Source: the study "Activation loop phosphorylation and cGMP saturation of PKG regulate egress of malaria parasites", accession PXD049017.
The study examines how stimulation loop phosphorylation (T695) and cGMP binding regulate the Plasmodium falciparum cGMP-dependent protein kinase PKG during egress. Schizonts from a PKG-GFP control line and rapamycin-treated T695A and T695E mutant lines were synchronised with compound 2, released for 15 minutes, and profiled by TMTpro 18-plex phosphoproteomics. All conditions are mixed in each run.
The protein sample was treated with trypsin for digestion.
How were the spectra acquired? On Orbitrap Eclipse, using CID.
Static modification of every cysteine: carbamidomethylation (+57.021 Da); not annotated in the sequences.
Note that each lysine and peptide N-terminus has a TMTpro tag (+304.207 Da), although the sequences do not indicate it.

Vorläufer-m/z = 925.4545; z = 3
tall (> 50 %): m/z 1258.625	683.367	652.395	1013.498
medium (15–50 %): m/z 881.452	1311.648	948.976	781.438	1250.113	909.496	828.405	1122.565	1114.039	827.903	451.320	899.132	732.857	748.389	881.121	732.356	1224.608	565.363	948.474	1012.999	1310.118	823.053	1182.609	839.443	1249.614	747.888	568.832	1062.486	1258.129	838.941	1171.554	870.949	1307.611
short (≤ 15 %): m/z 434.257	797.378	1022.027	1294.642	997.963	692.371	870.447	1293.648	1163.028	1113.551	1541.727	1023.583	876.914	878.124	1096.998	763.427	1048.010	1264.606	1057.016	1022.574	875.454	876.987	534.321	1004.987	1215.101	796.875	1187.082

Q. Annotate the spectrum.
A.
| m/z | ion |
|---|---|
| 434.26 | b1 |
| 451.32 | y1 |
| 534.32 | b4 2+ |
| 565.36 | y2 |
| 568.83 | b5-H3PO4 2+ |
| 652.40 | y3 |
| 683.37 | b7-H3PO4 2+ |
| 732.36 | b7 2+ |
| 732.86 | b7 2+ isotope |
| 747.89 | b8-H3PO4 2+ |
| 748.39 | b8-H3PO4 2+ isotope |
| 763.43 | y4-H2O |
| 781.44 | y4 |
| 796.88 | b8 2+ |
| 797.38 | b8 2+ isotope |
| 827.90 | b9-H3PO4 2+ |
| 828.41 | b9-H3PO4 2+ isotope |
| 909.50 | y5 |
| 948.47 | b11-H3PO4 2+ |
| 948.98 | b11-H3PO4 2+ isotope |
| 1013.00 | b12-H3PO4 2+ |
| 1022.57 | y6 |
| 1023.58 | y6 isotope |
| 1182.61 | y7 |
| 1293.65 | y8-H2O |
| 1294.64 | y8-H2O isotope |
| 1311.65 | y8 |

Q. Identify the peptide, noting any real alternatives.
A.
1) ESNKS[Phospho]NDECIQESNK: 0.95

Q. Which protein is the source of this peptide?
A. Uncharacterized protein (PF3D7_1003400, Q8IK03), residues 518 to 532.

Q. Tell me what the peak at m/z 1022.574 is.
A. mz=1022.574; ion=y6; description=the last 6 residues (IQESNK), charge 1+

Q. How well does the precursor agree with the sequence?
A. Calculated m/z: 925.4543; error: +0.2 ppm.